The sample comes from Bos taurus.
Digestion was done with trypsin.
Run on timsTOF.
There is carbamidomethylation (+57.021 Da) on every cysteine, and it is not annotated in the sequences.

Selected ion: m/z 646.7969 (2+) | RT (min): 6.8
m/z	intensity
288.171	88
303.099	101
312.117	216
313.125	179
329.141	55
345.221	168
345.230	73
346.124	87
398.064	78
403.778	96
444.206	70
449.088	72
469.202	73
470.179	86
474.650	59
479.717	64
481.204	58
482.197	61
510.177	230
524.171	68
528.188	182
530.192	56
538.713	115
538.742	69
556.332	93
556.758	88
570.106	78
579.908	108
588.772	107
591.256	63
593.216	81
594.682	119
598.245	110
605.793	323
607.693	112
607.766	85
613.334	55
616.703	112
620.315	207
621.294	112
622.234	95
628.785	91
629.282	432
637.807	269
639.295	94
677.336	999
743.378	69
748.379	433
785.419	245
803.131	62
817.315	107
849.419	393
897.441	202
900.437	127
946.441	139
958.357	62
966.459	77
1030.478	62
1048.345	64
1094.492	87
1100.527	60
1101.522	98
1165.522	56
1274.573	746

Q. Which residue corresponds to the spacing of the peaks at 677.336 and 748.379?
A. Measured gap 71.043 versus residue mass 71.037: a match to alanine (A).

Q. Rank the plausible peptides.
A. {"QAEDTAGQM(ox)AVR": "99%"}

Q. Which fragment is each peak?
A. b3-NH3 (312.12), b3 (329.14), y3 (345.22), internal EDT (346.12), b5-NH3 (528.19), b6-H2O (598.25), y6-CH4SO (613.33), y5 (620.32), y6 (677.34), y7 (748.38), y8-CH4SO (785.42), y8 (849.42), y9-H2O (946.44), y11-CH4SO (1100.53)

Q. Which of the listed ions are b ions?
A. b3.